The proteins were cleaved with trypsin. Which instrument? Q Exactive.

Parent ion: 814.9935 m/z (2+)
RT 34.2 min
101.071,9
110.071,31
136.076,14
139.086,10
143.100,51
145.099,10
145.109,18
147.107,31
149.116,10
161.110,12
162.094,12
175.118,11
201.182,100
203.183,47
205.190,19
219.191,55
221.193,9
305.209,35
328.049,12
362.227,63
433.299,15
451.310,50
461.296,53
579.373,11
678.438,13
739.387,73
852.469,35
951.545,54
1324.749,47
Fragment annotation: 101.071 [immonium Q] | 136.076 [immonium Y] | 305.209 [intact tag] | 362.227 [b1] | 433.299 [a2] | 451.310 [y1] | 461.296 [b2] | 579.373 [y2] | 678.438 [y3] | 739.387 [b4] | 852.469 [b5] | 951.545 [b6]
Candidate peptides:
#1 (itraq8)-GVYDIVVQK(itraq8) [99%]
Mods: an iTRAQ 8-plex tag on the N-terminus and an iTRAQ 8-plex tag on K9
Elemental formula: C61[13C]14H125N17[15N]2O20
Mass error: -2.1 ppm
Bond coverage: 7 of 8
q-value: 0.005
Protein match: cAMP-dependent protein kinase type II-alpha regulatory subunit (A0A5B8IE44)
Location: 181-189
Organism: Ctenopharyngodon idella
Stretches of unproven order: Y3-D4